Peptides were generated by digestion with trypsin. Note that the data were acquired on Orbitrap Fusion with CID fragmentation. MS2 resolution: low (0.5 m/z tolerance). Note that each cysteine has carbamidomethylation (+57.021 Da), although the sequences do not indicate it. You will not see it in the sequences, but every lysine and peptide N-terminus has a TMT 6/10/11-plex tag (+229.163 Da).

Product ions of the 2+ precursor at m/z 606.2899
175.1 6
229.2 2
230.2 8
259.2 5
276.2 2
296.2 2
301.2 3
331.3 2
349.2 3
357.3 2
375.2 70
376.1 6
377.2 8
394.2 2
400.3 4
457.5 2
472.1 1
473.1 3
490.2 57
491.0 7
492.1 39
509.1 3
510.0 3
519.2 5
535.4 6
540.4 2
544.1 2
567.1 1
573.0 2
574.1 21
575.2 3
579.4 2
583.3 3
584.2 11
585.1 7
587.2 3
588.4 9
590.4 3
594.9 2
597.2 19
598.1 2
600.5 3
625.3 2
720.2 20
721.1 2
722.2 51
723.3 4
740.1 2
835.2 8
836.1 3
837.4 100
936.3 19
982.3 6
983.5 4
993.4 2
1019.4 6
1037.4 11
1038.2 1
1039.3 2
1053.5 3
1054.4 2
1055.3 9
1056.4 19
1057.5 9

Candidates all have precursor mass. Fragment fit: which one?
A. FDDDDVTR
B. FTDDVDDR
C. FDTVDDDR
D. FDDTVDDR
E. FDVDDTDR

Best fit: A

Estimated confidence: firm, 99%
Ions assigned: b5 at 837.4; y3 at 375.2; y4 at 490.2; b4 at 722.2; b2 at 492.1; y6 at 720.2; precursor-H2O++ at 597.2; b6 at 936.3; b7 at 1037.4; y7 at 835.2; b1 at 377.2; y3 isotope at 376.1; y1 at 175.1; b7-H2O at 1019.4; b4 isotope at 723.3; y4-NH3 at 473.1; a1 at 349.2; y5-H2O at 587.2; y7 isotope at 836.1; y2 at 276.2; y6 isotope at 721.1; b7 isotope at 1038.2